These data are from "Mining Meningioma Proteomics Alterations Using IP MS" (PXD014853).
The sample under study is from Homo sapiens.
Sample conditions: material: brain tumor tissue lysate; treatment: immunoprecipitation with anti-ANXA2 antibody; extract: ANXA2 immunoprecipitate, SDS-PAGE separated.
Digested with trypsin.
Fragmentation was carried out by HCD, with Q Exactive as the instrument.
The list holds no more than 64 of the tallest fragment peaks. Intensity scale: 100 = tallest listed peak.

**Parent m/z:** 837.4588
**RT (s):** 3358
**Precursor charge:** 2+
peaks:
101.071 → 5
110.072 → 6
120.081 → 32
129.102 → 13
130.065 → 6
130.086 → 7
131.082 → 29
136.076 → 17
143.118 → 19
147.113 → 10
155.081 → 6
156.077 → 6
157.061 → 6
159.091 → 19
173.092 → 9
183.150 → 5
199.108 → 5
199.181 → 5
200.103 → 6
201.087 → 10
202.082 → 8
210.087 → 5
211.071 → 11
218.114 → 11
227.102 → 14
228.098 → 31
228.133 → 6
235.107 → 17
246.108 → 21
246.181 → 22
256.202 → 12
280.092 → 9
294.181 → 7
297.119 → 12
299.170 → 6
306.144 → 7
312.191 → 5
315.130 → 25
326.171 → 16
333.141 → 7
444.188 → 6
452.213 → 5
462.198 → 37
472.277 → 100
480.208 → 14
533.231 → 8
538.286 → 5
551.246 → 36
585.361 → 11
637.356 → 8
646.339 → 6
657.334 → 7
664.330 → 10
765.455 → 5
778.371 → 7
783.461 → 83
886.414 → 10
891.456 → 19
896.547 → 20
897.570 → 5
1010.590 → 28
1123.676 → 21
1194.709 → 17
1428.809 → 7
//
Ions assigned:
- y1+, 147.113
- y2+, 246.181
- y4+, 472.277
- y5+, 585.361
- y7+, 783.461
- y8+, 896.547
- y9+, 1010.590
- y10+, 1123.676
- y11+, 1194.709
- y13+, 1428.809
- b2+, 246.108
- b3+, 333.141
- b4+, 480.208
- b5+, 551.246
- b6+, 664.330
- b7+, 778.371
- b8+, 891.456
- y1-H2O+, 129.102
- y1-NH3+, 130.086
- y7-H2O+, 765.455
- b2-H2O+, 228.098
- b3-H2O+, 315.130
- b4-H2O+, 462.198
- b5-H2O+, 533.231
- a1+, 131.082
- a2+, 218.114
- a4+, 452.213
- internal PT, 199.108
- internal PE, 227.102
- internal LN, 228.133
- internal SF, 235.107
- internal LPT-H2O, 294.181
- internal ALN, 299.170
- internal SFA, 306.144
- internal LPT, 312.191
- internal PEV, 326.171
- internal PTLPE, 538.286
- internal PTLPEV, 637.356
- imm F, 120.081
Candidate sequences: {"(cam)-TSSFALNLPTLPEVK": "70%", "something unlisted": "30%"}